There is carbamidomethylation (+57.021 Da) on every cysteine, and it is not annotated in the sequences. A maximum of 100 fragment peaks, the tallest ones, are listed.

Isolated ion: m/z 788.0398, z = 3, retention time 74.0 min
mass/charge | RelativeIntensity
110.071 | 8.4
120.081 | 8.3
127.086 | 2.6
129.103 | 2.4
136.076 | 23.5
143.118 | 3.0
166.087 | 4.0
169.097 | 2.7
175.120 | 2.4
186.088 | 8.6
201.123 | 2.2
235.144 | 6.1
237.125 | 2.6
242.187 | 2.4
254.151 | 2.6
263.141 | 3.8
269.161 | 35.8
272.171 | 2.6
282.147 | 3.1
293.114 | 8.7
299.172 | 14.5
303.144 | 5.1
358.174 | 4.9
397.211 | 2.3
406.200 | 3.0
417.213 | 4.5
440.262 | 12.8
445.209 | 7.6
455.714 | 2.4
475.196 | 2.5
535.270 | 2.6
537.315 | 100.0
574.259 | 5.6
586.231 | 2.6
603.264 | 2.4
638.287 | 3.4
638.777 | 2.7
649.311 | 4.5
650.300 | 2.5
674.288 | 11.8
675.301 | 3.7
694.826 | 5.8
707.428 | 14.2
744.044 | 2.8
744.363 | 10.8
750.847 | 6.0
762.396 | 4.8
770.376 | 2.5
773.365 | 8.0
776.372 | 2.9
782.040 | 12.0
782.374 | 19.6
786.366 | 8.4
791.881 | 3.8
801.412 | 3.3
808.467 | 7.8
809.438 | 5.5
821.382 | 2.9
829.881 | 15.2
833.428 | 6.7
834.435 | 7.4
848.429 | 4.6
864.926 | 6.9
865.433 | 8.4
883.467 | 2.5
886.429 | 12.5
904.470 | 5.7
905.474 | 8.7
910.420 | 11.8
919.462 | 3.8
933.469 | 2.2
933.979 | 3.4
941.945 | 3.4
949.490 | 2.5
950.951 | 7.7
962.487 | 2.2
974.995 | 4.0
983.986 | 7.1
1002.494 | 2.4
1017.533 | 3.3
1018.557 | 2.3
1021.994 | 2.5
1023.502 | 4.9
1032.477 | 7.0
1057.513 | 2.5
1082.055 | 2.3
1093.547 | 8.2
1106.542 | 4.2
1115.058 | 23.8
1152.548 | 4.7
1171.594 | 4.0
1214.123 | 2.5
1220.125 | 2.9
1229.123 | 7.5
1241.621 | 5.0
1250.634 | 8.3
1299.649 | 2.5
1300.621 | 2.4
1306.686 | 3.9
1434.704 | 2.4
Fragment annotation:
  110.07 imm H
  120.08 imm F
  136.08 imm Y
  166.09 y1+
  186.09 b2+
  282.15 b3-NH3+
  299.17 b3+
  303.14 y2+
  406.20 int LYE
  445.21 b4-NH3+
  455.71 y8++
  475.20 y4+
  574.26 b5-NH3+
  586.23 y5-NH3+
  603.26 y5+
  650.30 y11++
  674.29 y6+
  750.85 y13++
  773.37 y7+
  782.04 prec-H2O+++
  782.37 prec-NH3+++
  786.37 y14++
  821.38 y15-NH3++
  829.88 y15++
  886.43 y16++
  910.42 y8+
  941.95 y17-H2O++
  950.95 y17++
  1021.99 b19-NH3++
  1023.50 y9+
  1032.48 y18++
  1152.55 y10+
  1434.70 b13-H2O+
Sequence: QGLYELSASNFELHVAQGDHF (confident)
Modified residues: none; Theoretical neutral mass: 2361.1026 Da; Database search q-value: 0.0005; Protein's organism: Homo sapiens; Observed mass: 2361.098 Da; Cleavage: one end was not made by the enzyme; Residues whose order the peaks leave open: Q1-G2, S9-N10, G18-D19

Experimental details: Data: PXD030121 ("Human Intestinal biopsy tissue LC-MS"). Taxon: Homo sapiens. The sample: material: colon biopsy tissue; clinical group: severe ulcerative colitis; treatment: none (no infliximab history). Protein digestion was performed with trypsin. Instrument used: Orbitrap Exploris 480. Fragmentation used: HCD.